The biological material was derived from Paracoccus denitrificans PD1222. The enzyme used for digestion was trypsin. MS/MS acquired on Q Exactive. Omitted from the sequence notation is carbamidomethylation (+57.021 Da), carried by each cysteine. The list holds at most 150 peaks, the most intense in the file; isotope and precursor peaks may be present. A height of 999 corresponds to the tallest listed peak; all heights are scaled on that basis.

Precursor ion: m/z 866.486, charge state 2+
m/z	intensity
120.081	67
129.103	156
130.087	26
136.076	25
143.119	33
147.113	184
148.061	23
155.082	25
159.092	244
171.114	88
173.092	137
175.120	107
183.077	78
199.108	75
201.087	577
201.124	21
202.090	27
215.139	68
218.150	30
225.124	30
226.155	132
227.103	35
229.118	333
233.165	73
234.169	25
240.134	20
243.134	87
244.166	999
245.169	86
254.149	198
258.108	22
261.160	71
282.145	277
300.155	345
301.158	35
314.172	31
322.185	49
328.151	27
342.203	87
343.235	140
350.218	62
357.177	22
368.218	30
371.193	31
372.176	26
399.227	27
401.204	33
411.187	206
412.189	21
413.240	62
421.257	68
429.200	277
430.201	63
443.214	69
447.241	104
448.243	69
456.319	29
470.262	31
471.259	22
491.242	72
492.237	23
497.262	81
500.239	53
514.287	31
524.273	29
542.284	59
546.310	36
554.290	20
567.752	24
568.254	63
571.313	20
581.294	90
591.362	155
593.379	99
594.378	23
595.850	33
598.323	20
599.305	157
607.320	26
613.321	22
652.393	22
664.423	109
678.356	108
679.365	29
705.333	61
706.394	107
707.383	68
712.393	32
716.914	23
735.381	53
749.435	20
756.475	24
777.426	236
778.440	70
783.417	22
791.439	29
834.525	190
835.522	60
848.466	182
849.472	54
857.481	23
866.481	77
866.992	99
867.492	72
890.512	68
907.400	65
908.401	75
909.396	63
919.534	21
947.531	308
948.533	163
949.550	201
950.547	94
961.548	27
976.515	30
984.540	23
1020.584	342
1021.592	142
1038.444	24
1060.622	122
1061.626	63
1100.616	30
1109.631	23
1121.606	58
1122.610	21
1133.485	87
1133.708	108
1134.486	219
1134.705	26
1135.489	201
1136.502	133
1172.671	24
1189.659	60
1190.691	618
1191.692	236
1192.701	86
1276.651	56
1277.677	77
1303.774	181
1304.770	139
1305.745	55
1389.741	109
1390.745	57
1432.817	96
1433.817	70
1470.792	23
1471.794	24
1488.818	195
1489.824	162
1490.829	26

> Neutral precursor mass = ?
The neutral mass is 1730.957 Da, from (m/z − 1.00728) × 2.

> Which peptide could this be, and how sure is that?
EAVELGLADGIAHLVPK
Certainty: firm
Competing matches: n/a

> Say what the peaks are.
y1 +K 147.113
y2 +P 244.166
y3 +V 343.235
y4 +L 456.319
y5 +H 593.379
y6 +A 664.423
y8 +GI 834.525
y9 +D 949.550
y10 +A 1020.584
y12 +GL 1190.691
y12^2 595.850
y13 +L 1303.774
y13^2 652.393
y14 +E 1432.817
y14^2 716.914
b2 +EA 201.087
b3 +V 300.155
b4 +E 429.200
b5 +L 542.284
b6 +G 599.305
b7 +L 712.393
b13 1276.651
b14 +L 1389.741
b15 +V 1488.818
y1-H2O 129.103
y1-NH3 130.087
y2-H2O 226.155
y12-H2O 1172.671
b2-H2O 183.077
b3-H2O 282.145
b4-H2O 411.187
b5-H2O 524.273
b6-H2O 581.294
b15-H2O 1470.792
a2 173.092
a4 401.204
a5 514.287
a6 571.313
precursor-H2O^2 857.481
AV-CO internal 143.119
AV internal 171.114
VE-CO internal 201.124
EL-CO internal 215.139
EL-H2O internal 225.124
VE internal 229.118
EL internal 243.134
VEL internal 342.203
HLV internal 350.218
GLAD internal 357.177
VELG internal 399.227
AVEL internal 413.240
AHLV internal 421.257
b2 M+1 202.090
y2 M+1 245.169
b3 M+1 301.158
b4-H2O M+1 412.189
b4 M+1 430.201
y5 M+1 594.378
y8 M+1 835.522
y9 M+1 950.547
y10 M+1 1021.592
y12 M+1 1191.692
y12 M+2 1192.701
y13 M+1 1304.770
b14 M+1 1390.745
y14 M+1 1433.817
b15-H2O M+1 1471.794
b15 M+1 1489.824
b15 M+2 1490.829